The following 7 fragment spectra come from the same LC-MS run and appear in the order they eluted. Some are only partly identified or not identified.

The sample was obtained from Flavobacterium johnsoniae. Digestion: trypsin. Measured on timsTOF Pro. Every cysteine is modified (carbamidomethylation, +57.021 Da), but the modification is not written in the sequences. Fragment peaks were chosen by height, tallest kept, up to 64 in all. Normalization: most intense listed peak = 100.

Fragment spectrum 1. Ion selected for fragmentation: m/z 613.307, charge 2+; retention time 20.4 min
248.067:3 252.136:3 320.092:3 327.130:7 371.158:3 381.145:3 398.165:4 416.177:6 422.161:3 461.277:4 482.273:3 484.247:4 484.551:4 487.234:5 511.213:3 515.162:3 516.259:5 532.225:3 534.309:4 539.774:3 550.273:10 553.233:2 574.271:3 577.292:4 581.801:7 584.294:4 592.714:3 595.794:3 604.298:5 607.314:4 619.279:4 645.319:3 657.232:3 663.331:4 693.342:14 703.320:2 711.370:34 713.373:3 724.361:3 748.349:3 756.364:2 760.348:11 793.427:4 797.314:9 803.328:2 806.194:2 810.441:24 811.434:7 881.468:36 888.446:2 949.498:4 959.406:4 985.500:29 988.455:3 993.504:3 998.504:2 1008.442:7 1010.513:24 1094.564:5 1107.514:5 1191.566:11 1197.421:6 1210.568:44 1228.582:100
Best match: NTEAVSYINSK, 99%
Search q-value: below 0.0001
Organism: Flavobacterium johnsoniae
Observed mass: 1224.599 Da
Peak labels:
248.067 3 ?
252.136 3 ?
320.092 3 ?
327.130 7 b3-H2O
371.158 3 ?
381.145 3 ?
398.165 4 b4-H2O
416.177 6 b4
422.161 3 ?
461.277 4 y4
482.273 3 ?
484.247 4 ?
484.551 4 ?
487.234 5 ?
511.213 3 ?
515.162 3 ?
516.259 5 ?
532.225 3 ?
534.309 4 ?
539.774 3 ?
550.273 10 ?
553.233 2 ?
574.271 3 ?
577.292 4 ?
581.801 7 ?
584.294 4 ?
592.714 3 ?
595.794 3 ?
604.298 5 precursor-H2O 2+
607.314 4 y5-NH3
619.279 4 ?
645.319 3 ?
657.232 3 ?
663.331 4 ?
693.342 14 ?
703.320 2 ?
711.370 34 y6
713.373 3 ?
724.361 3 ?
748.349 3 ?
756.364 2 ?
760.348 11 ?
793.427 4 ?
797.314 9 ?
803.328 2 ?
806.194 2 ?
810.441 24 y7
811.434 7 ?
881.468 36 y8
888.446 2 ?
949.498 4 ?
959.406 4 ?
985.500 29 ?
988.455 3 ?
993.504 3 y9-NH3
998.504 2 ?
1008.442 7 ?
1010.513 24 y9
1094.564 5 ?
1107.514 5 ?
1191.566 11 ?
1197.421 6 ?
1210.568 44 ?
1228.582 100 ?

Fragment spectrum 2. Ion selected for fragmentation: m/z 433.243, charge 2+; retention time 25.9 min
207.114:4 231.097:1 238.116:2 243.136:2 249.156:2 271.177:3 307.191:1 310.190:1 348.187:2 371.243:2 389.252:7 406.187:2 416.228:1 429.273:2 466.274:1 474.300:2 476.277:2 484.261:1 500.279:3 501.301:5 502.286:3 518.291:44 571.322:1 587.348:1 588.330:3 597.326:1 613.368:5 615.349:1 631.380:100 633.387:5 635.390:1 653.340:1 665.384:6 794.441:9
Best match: AYLETLR, 99%
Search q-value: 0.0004
Organism: Flavobacterium johnsoniae
Observed mass: 864.471 Da
Peak labels:
207.114 4 a2
231.097 1 int(ET)
238.116 2 ?
243.136 2 int(LE)
249.156 2 ?
271.177 3 y2-NH3
307.191 1 y5-H2O 2+
310.190 1 ?
348.187 2 b3
371.243 2 y3-H2O
389.252 7 y3
406.187 2 ?
416.228 1 ?
429.273 2 ?
466.274 1 ?
474.300 2 ?
476.277 2 ?
484.261 1 ?
500.279 3 y4-H2O
501.301 5 ?
502.286 3 ?
518.291 44 y4
571.322 1 ?
587.348 1 ?
588.330 3 ?
597.326 1 ?
613.368 5 y5-H2O
615.349 1 ?
631.380 100 y5
633.387 5 ?
635.390 1 ?
653.340 1 ?
665.384 6 ?
794.441 9 y6

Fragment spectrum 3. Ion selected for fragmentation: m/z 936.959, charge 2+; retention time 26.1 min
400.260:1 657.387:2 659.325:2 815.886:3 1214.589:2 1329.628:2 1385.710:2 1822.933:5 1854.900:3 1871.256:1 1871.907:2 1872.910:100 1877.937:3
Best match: IETSLDGENQEAWRPK, 45%; or IETSIDGENQEAWRPK, 45%
I/L variants: identical fragment masses.
Observed mass: 1871.903 Da
Peak labels (top candidate):
400.260 1 y3
657.387 2 y5
659.325 2 b6
815.886 3 y14 2+
1214.589 2 y10
1329.628 2 y11
1385.710 2 ?
1822.933 5 ?
1854.900 3 ?
1871.256 1 ?
1871.907 2 ?
1872.910 100 precursor
1877.937 3 ?

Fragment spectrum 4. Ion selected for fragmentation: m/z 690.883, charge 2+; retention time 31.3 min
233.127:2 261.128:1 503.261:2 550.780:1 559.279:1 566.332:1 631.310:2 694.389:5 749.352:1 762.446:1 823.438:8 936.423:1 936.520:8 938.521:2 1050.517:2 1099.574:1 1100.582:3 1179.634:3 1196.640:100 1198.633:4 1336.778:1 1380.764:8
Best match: AIPYLEQYAGKK, 99%
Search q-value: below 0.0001
Observed mass: 1379.751 Da
Peak labels:
233.127 2 ?
261.128 1 ?
503.261 2 ?
550.780 1 ?
559.279 1 ?
566.332 1 y5
631.310 2 int(PYLEQ)
694.389 5 y6
749.352 1 ?
762.446 1 ?
823.438 8 y7
936.423 1 ?
936.520 8 y8
938.521 2 ?
1050.517 2 ?
1099.574 1 y9
1100.582 3 ?
1179.634 3 ?
1196.640 100 y10
1198.633 4 ?
1336.778 1 ?
1380.764 8 precursor

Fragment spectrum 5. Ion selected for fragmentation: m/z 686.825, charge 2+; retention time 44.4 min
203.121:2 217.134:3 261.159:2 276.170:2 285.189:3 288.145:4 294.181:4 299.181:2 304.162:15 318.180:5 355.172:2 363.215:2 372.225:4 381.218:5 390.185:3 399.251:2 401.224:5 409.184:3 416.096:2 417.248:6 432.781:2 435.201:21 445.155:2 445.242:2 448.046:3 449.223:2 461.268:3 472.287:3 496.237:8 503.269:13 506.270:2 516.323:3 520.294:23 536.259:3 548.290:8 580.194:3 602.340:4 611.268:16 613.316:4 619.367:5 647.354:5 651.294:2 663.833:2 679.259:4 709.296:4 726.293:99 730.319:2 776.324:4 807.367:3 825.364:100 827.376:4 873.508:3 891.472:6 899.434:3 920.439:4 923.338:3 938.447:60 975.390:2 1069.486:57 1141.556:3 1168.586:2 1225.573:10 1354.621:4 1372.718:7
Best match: EPFCYKLMER, 45%
Observed mass: 1371.635 Da
Peak labels:
203.121 2 ?
217.134 3 ?
261.159 2 ?
276.170 2 ?
285.189 3 ?
288.145 4 ?
294.181 4 ?
299.181 2 ?
304.162 15 y2
318.180 5 ?
355.172 2 ?
363.215 2 ?
372.225 4 ?
381.218 5 ?
390.185 3 ?
399.251 2 ?
401.224 5 ?
409.184 3 ?
416.096 2 ?
417.248 6 ?
432.781 2 ?
435.201 21 y3
445.155 2 ?
445.242 2 ?
448.046 3 ?
449.223 2 ?
461.268 3 ?
472.287 3 ?
496.237 8 ?
503.269 13 ?
506.270 2 ?
516.323 3 ?
520.294 23 ?
536.259 3 ?
548.290 8 y4
580.194 3 ?
602.340 4 ?
611.268 16 ?
613.316 4 ?
619.367 5 ?
647.354 5 ?
651.294 2 ?
663.833 2 ?
679.259 4 b5-H2O
709.296 4 ?
726.293 99 ?
730.319 2 ?
776.324 4 ?
807.367 3 ?
825.364 100 b6
827.376 4 ?
873.508 3 ?
891.472 6 ?
899.434 3 ?
920.439 4 b7-H2O
923.338 3 ?
938.447 60 b7
975.390 2 ?
1069.486 57 b8
1141.556 3 ?
1168.586 2 ?
1225.573 10 ?
1354.621 4 ?
1372.718 7 ?

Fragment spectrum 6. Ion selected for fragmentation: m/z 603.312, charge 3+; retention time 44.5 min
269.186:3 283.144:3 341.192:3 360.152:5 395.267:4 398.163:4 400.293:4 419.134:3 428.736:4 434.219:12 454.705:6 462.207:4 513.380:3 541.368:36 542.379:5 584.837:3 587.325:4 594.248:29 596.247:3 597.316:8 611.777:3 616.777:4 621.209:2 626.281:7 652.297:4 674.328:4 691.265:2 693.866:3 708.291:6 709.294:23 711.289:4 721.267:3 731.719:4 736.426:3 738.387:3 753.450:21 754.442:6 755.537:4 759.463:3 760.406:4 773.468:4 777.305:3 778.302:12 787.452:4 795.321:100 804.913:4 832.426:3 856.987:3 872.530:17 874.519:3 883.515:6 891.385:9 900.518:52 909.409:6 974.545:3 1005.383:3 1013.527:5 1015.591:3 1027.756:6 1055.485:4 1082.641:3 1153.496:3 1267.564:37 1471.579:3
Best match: KVSLIPDFISNCGMAR, 90%
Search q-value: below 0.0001
Observed mass: 1806.914 Da
Peak labels:
269.186 3 ?
283.144 3 ?
341.192 3 ?
360.152 5 int(PDF)
395.267 4 ?
398.163 4 y7 2+
400.293 4 ?
419.134 3 int(SNCG)
428.736 4 ?
434.219 12 y4
454.705 6 y8 2+
462.207 4 ?
513.380 3 ?
541.368 36 b5
542.379 5 ?
584.837 3 ?
587.325 4 ?
594.248 29 y5
596.247 3 ?
597.316 8 precursor-H2O 3+
611.777 3 ?
616.777 4 ?
621.209 2 ?
626.281 7 ?
652.297 4 ?
674.328 4 ?
691.265 2 y6-NH3
693.866 3 ?
708.291 6 y6
709.294 23 ?
711.289 4 ?
721.267 3 ?
731.719 4 ?
736.426 3 b7-NH3
738.387 3 ?
753.450 21 b7
754.442 6 ?
755.537 4 ?
759.463 3 ?
760.406 4 ?
773.468 4 ?
777.305 3 y7-H2O
778.302 12 y7-NH3
787.452 4 ?
795.321 100 y7
804.913 4 ?
832.426 3 ?
856.987 3 ?
872.530 17 ?
874.519 3 ?
883.515 6 ?
891.385 9 y8-NH3
900.518 52 b8
909.409 6 ?
974.545 3 ?
1005.383 3 ?
1013.527 5 ?
1015.591 3 ?
1027.756 6 ?
1055.485 4 y9
1082.641 3 b10-H2O
1153.496 3 y10-NH3
1267.564 37 y11
1471.579 3 ?

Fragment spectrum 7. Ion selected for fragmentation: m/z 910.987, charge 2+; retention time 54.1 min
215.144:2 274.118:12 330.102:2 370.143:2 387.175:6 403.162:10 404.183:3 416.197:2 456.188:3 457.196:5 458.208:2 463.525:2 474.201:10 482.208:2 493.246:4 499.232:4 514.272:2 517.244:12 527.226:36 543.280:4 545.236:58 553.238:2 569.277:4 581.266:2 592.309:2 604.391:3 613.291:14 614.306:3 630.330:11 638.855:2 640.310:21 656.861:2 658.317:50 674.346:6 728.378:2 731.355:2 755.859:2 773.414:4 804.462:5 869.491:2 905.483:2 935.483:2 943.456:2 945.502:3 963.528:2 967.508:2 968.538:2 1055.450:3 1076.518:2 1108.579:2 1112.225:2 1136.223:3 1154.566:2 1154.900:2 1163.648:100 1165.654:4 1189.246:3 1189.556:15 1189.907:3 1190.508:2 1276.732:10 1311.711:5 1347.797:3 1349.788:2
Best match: SWEAAIPVYNSIVLMK, 90%
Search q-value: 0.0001
Observed mass: 1819.959 Da
Peak labels:
215.144 2 ?
274.118 12 b2
330.102 2 ?
370.143 2 ?
387.175 6 ?
403.162 10 b3
404.183 3 ?
416.197 2 ?
456.188 3 b4-H2O
457.196 5 ?
458.208 2 ?
463.525 2 ?
474.201 10 b4
482.208 2 ?
493.246 4 ?
499.232 4 ?
514.272 2 ?
517.244 12 a5
527.226 36 b5-H2O
543.280 4 ?
545.236 58 b5
553.238 2 ?
569.277 4 ?
581.266 2 ?
592.309 2 ?
604.391 3 ?
613.291 14 ?
614.306 3 ?
630.330 11 ?
638.855 2 ?
640.310 21 b6-H2O
656.861 2 ?
658.317 50 b6
674.346 6 int(PVYNSI)
728.378 2 ?
731.355 2 ?
755.859 2 ?
773.414 4 ?
804.462 5 y7
869.491 2 ?
905.483 2 ?
935.483 2 ?
943.456 2 ?
945.502 3 ?
963.528 2 ?
967.508 2 ?
968.538 2 ?
1055.450 3 ?
1076.518 2 ?
1108.579 2 ?
1112.225 2 ?
1136.223 3 ?
1154.566 2 ?
1154.900 2 ?
1163.648 100 y10
1165.654 4 ?
1189.246 3 ?
1189.556 15 ?
1189.907 3 ?
1190.508 2 ?
1276.732 10 y11
1311.711 5 ?
1347.797 3 ?
1349.788 2 ?